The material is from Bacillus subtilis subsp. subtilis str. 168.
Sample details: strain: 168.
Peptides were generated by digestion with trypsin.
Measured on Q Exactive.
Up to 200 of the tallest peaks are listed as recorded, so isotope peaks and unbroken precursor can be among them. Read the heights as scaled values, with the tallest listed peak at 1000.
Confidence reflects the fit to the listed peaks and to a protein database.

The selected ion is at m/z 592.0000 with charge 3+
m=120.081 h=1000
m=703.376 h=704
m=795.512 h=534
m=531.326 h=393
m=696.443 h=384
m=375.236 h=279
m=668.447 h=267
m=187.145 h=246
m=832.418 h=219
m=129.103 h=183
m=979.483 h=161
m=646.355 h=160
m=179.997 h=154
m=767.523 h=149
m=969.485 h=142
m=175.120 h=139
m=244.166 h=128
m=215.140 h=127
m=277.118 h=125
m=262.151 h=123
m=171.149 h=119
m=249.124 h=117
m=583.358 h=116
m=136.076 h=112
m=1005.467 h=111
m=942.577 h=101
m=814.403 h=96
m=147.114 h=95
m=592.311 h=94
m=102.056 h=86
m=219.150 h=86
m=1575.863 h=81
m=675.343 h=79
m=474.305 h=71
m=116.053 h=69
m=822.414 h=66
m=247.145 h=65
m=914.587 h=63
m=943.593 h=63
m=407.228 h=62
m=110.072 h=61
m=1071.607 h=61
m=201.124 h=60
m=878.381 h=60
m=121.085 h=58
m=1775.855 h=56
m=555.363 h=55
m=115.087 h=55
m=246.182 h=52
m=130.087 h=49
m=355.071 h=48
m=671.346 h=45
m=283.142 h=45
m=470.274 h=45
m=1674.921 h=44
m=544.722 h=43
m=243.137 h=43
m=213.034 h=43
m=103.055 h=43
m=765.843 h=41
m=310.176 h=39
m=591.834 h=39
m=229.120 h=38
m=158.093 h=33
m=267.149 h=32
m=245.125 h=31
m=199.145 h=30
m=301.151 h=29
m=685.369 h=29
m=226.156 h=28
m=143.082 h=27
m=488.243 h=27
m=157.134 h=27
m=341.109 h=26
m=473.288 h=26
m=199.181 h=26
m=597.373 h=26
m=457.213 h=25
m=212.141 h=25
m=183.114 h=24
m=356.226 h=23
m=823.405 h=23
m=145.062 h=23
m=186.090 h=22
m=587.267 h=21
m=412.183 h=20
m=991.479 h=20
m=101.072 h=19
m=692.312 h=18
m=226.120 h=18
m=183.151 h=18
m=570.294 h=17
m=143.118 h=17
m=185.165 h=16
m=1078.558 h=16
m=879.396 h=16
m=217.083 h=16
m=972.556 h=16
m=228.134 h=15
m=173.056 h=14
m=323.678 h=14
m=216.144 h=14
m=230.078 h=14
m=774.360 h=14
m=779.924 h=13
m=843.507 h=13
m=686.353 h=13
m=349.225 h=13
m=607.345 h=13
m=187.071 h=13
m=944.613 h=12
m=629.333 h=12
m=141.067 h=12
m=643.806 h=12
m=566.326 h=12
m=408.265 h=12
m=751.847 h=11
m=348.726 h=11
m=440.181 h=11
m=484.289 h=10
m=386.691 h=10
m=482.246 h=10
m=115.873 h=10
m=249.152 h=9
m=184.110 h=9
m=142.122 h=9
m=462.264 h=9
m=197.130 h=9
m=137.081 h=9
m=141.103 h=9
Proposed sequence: VVDRLIVFEGN[+0.9840]GVISR [almost certain]
Modifications: deamidation on N11
Elemental formula: C79H132N22O24
Calculated monoisotopic mass: 1772.9785 Da
Matched intensity: 63%
Source protein: Uncharacterized ABC transporter ATP-binding protein YfmR (yfmR, O06476)
Position in protein: 503-518
Species: Bacillus subtilis
Neutral mass: 1772.978 Da
Fragment assignments: 120.081 -> F immonium | 703.376 -> y7 | 795.512 -> b7 | 531.326 -> y5 | 696.443 -> b6 | 375.236 -> y3 | 668.447 -> a6 | 832.418 -> y8 | 979.483 -> y9 | 646.355 -> y6 | 175.120 -> y1 | 277.118 -> int FE | 262.151 -> y2 | 171.149 -> a2 | 249.124 -> int FE-28 | 583.358 -> b5 | 942.577 -> b8 | 814.403 -> y8-18 | 102.056 -> E immonium | 219.150 -> int VF-28 | 1575.863 -> y14 | 474.305 -> y4 | 247.145 -> int VF | 914.587 -> a8 | 201.124 -> int IS | 121.085 -> F immonium isotope | 555.363 -> a5 | 470.274 -> b4 | 1674.921 -> y15 | 158.093 -> y1-17 | 245.125 -> y2-17 | 199.145 -> b2 | 685.369 -> y7-18 | 183.114 -> int IS-18 | 145.062 -> int GN[+0.9840]-28 | 1078.558 -> y10 | 173.056 -> int GN[+0.9840] | 323.678 -> y6^2+ | 230.078 -> int GN[+0.9840]G | 779.924 -> y14-17^2+ | 686.353 -> y7-17 | 187.071 -> int EG | 629.333 -> y6-17 | 566.326 -> b5-17 | 348.726 -> b6^2+ | 484.289 -> int VDRL